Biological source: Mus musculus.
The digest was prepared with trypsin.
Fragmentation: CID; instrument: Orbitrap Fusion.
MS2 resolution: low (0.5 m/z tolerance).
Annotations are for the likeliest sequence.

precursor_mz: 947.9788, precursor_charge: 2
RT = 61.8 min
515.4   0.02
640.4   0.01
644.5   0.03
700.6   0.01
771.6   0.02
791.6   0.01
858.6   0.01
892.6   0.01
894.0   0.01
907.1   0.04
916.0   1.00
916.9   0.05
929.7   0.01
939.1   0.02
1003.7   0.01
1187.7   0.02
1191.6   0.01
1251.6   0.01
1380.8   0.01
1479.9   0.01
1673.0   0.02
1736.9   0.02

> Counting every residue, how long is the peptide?
12 amino acid residues.

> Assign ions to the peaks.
{"b4": 644.5, "b5": 791.6, "b6": 892.6}

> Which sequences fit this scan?
- [TMT6plex]-GEVEFTSM[Oxidation]ETYK[TMT6plex]: 99%

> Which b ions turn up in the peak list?
b4, b5 and b6.

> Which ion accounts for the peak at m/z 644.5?
m/z 644.5 is due to b4, that is, the first 4 residues (GEVE), charge 1+.